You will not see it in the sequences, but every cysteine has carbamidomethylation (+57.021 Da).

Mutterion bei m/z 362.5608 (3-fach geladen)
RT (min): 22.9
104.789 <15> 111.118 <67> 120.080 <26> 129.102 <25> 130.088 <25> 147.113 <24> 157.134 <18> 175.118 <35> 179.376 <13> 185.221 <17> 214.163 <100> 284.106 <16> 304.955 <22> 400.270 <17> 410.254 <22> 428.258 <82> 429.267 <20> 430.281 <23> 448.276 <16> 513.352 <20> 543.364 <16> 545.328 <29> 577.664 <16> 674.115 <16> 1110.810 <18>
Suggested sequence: RLASLPTTVK
Assignment confidence: good
Next best: none found
Modifications: none
Formula: C48H88N14O14
Matched intensity: 32%
Bond coverage: 4 of 9
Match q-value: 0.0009
Protein's organism: Mycobacterium tuberculosis
Observed mass: 1084.661 Da
Residues the ladder does not order: R1-S4, T7-V9
Marked peaks: 147.113 y1, 448.276 y4, 545.328 y5, 428.258 b4, 129.102 y1-H2O, 130.088 y1-NH3, 410.254 b4-H2O

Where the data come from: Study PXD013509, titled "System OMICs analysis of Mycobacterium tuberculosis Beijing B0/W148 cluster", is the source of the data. Organism: Mycobacterium tuberculosis. Conditions of this sample: material: cells; medium: Middlebrook 7H9 with OADC; extract: whole-cell lysate, in-gel trypsin digest. The proteins were cleaved with trypsin. The data come from Q Exactive.